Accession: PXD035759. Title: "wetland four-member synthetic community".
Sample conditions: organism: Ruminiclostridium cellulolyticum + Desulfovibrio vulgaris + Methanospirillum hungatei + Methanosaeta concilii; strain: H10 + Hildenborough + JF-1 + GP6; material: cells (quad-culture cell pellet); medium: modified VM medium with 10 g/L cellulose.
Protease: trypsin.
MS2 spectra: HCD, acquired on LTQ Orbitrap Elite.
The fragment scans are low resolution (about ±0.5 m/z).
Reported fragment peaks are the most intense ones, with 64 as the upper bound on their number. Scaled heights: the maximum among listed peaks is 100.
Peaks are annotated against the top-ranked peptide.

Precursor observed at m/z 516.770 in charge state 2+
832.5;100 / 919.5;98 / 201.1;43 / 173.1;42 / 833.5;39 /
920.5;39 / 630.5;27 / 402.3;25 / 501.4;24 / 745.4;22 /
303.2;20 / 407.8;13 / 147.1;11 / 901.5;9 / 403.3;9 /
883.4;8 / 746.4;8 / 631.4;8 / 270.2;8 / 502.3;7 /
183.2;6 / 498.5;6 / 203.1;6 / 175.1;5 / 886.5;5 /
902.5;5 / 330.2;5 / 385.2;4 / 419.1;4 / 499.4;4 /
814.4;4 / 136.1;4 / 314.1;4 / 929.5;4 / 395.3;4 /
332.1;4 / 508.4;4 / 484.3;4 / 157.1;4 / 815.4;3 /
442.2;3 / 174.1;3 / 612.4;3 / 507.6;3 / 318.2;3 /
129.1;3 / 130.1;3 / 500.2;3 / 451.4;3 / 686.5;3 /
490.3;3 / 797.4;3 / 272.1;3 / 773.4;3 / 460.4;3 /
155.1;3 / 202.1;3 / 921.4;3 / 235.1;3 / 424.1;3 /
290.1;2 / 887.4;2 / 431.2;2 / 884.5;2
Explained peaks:
147.1 → y1
303.2 → y2
402.3 → y3
501.4 → y4
630.5 → y5
745.4 → y6
832.5 → y7
919.5 → y8
201.1 → b2
403.3 → b4
631.4 → b6
886.5 → b8
129.1 → y1-H2O
612.4 → y5-H2O
814.4 → y7-H2O
407.8 → y7-H2O(2+)
901.5 → y8-H2O
183.2 → b2-H2O
270.2 → b3-H2O
173.1 → a2
502.3 → y4 iso1
746.4 → y6 iso1
833.5 → y7 iso1
887.4 → b8 iso1
920.5 → y8 iso1
Match: ISSDEVVRQ
P(correct): 0.99
Mods: none
Calculated mass: 1031.5247 Da
Intensity explained: 80%
Bond coverage: 8 of 8
From protein: ABC transporter related (Ccel_1151, B8I008)
Position in protein: 220-228
Order taken from the database: none